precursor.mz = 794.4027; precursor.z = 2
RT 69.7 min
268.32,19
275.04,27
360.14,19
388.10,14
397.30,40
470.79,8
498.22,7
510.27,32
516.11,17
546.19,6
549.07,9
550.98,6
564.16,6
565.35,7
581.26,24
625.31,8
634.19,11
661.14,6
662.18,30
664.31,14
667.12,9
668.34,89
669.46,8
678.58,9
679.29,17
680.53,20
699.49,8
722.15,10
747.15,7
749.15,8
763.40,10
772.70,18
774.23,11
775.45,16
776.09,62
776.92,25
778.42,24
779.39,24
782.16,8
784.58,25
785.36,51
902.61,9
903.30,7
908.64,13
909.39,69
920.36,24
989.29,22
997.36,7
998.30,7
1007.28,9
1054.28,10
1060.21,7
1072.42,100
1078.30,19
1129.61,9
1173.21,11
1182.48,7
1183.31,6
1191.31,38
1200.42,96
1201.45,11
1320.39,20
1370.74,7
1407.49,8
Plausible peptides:
* C(cam)GGIQYLQSAIESR(+6): 0.99
Chemical formula: C60[13C]6H108N20O23S; Calculated mass: 1586.7818 Da; Error: +5.7 ppm; Protein match: Unconventional myosin-VI (Myo6, Q64331); Organism: Mus musculus; Stretches of unproven order: C1-G2, L7-Q8
Peak labels:
268.32,19 y(2)
275.04,27 b(3)
360.14,19 a(4)
388.10,14 b(4)
397.30,40 y(3)
470.79,8 n/a
498.22,7 b(5)-H2O
510.27,32 y(4)
516.11,17 b(5)
546.19,6 n/a
549.07,9 n/a
550.98,6 n/a
564.16,6 y(5)-NH3
565.35,7 n/a
581.26,24 y(5)
625.31,8 n/a
634.19,11 n/a
661.14,6 b(6)-H2O
662.18,30 b(6)-NH3
664.31,14 n/a
667.12,9 n/a
668.34,89 y(6)
669.46,8 y(6) iso1
678.58,9 n/a
679.29,17 b(6)
680.53,20 n/a
699.49,8 n/a
722.15,10 n/a
747.15,7 n/a
749.15,8 n/a
763.40,10 n/a
772.70,18 n/a
774.23,11 b(7)-H2O
775.45,16 n/a
776.09,62 n/a
776.92,25 n/a
778.42,24 y(7)-H2O
779.39,24 n/a
782.16,8 n/a
784.58,25 n/a
785.36,51 prec-H2O^2
902.61,9 n/a
903.30,7 b(8)-NH3
908.64,13 n/a
909.39,69 y(8)
920.36,24 b(8)
989.29,22 b(9)-H2O
997.36,7 n/a
998.30,7 n/a
1007.28,9 b(9)
1054.28,10 n/a
1060.21,7 n/a
1072.42,100 y(9)
1078.30,19 b(10)
1129.61,9 n/a
1173.21,11 n/a
1182.48,7 y(10)-H2O
1183.31,6 y(10)-H2O iso1
1191.31,38 b(11)
1200.42,96 y(10)
1201.45,11 y(10) iso1
1320.39,20 b(12)
1370.74,7 y(12)
1407.49,8 b(13)

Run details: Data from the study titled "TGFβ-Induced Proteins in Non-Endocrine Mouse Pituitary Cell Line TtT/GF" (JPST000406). The sample was obtained from Mus musculus. Sample conditions: strain: TtT/GF; material: cultured cells; silac mix: vehicle (light) and SB431542 TGFβ receptor I inhibitor (heavy); fraction: fraction 8. Digested with trypsin. MS/MS acquired on LTQ Orbitrap. Fragment m/z values are accurate only to about 0.5.